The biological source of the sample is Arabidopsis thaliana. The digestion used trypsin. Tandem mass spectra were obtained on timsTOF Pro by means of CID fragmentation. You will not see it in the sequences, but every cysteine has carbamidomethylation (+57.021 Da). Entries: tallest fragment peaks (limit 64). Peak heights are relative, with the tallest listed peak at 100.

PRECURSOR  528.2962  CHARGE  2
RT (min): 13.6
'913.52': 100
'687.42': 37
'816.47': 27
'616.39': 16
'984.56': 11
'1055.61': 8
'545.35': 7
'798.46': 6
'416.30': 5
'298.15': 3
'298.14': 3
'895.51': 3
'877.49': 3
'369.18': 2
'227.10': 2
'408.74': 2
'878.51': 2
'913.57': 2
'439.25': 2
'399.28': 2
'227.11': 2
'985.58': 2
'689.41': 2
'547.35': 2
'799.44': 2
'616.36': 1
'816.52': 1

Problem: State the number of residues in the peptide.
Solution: 10 residues long.

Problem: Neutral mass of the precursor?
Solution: Mass (neutral) 1054.578 Da, computed as (m/z − 1.00728) × 2.

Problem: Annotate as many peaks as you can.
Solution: 416.30 y3 | 545.35 y4 | 616.39 y5 | 687.42 y6 | 816.47 y7 | 408.74 y7++ | 913.52 y8 | 984.56 y9 | 369.18 b4 | 399.28 y3-NH3 | 798.46 y7-H2O | 799.44 y7-NH3 | 895.51 y8-H2O | 227.10 internal PE | 298.14 internal APE

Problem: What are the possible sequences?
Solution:
#1 AAPEAAEKLR: very strong

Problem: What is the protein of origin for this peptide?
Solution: Acetyl-coenzyme A carboxylase carboxyl transferase subunit alpha, chloroplastic (CAC3, Q9LD43), residues 332 to 341; the same sequence is also encoded elsewhere (other genes: 1).

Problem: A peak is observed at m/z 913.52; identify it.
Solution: Assignment for m/z 913.52: y8, i.e. the last 8 residues (PEAAEKLR), charge 1+.

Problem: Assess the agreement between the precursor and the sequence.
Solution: m/z calculated: 528.2958. Resulting error: +0.7 ppm.